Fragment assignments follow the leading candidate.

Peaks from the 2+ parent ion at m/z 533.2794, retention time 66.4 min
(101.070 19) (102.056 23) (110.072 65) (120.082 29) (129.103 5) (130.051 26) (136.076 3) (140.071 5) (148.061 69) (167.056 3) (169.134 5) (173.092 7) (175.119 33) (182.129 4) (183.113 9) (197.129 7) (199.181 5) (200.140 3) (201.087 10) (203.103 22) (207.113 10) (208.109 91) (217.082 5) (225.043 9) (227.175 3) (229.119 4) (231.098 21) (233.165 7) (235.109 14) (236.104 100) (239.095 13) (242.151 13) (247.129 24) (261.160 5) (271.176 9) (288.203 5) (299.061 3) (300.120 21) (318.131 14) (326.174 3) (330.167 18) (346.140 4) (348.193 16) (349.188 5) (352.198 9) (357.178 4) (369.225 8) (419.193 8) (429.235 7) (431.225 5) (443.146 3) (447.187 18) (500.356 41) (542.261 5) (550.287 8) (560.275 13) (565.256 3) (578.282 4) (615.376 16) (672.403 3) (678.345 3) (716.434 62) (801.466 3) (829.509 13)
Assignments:
mz,ion
148.061,y1
247.129,y2
231.098,b2
318.131,b3
578.282,b5
130.051,y1-H2O
229.119,y2-H2O
357.178,y3-H2O
300.120,b3-H2O
447.187,b4-H2O
560.275,b5-H2O
203.103,a2
550.287,a5
348.193,int(SFL)
101.070,immonium Q
102.056,immonium E
120.082,immonium F
Sequence: TESFLLQVE (confidence 99%)
Modifications: none
Theoretical neutral mass: 1064.5390 Da
Matched intensity: 33%
Bond coverage: 5 of 8
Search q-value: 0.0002
Precursor neutral mass: 1064.544 Da
Residues the ladder does not order: T1-E2, F4-L5, L6-Q7

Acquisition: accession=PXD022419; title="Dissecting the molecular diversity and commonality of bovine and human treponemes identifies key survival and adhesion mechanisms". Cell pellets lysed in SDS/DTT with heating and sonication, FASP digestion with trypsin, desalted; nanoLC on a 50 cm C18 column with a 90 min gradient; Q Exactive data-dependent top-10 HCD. Experimental condition: material: cell pellet. Enzymatic digestion was performed using trypsin. Note that the instrument was Q Exactive.